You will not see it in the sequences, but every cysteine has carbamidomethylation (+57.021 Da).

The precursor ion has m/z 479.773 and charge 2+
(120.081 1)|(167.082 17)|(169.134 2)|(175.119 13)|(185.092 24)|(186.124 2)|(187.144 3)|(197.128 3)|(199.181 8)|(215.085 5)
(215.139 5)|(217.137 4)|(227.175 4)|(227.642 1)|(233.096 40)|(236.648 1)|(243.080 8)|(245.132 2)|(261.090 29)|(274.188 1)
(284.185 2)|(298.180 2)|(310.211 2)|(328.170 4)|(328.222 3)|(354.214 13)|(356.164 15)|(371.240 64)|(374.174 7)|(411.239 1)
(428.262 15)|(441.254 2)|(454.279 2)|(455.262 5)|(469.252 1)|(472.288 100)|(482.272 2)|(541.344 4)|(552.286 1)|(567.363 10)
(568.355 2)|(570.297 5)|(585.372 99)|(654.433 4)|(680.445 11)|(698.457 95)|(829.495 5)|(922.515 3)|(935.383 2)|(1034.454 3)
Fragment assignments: 472.29 = y4+; 585.37 = y5+; 698.46 = y6+; 371.24 = y3+; 233.10 = a2+; 261.09 = b2+; 356.16 = b3-H2O+; 354.21 = y3-NH3+; 175.12 = y1+; 680.45 = y6-H2O+; 567.36 = y5-H2O+; 199.18 = internal LL-CO; 243.08 = b2-H2O+; 374.17 = b3+; 570.30 = b5-H2O+; 215.14 = internal LT; 829.50 = y7+; 455.26 = y4-NH3+; 227.18 = internal LL; 217.14 = internal ML-CO; 328.22 = internal LLT; 187.14 = internal LT-CO; 197.13 = internal PV; 284.19 = y5-H2O++; 169.13 = internal PV-CO; 310.21 = internal LLT-H2O; 245.13 = internal ML; 454.28 = y4-H2O+; 227.64 = y4-H2O++; 274.19 = y2+; 469.25 = b4-H2O+; 236.65 = y4++
Sequence: EMLLTPVR (prob. 99%)
Formula: C42H75N11O12S; Monoisotopic mass: 957.5317 Da; Bonds covered: 7 of 7; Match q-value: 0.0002; Species: Trichoplusia ni; Order not shown by the fragments: none

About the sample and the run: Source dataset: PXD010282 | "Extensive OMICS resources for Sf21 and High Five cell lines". Organisms in this study: Spodoptera frugiperda and Trichoplusia ni. Recorded for this sample: strain: High Five; material: cells; extract: tryptic peptides, high pH reversed-phase prefractionated; method: MaxQuant Andromeda peak list, HCD FTMS. Cleavage enzyme: trypsin. Peaks come from MaxQuant's processed lists, in which most multiply charged fragments are given as 1+.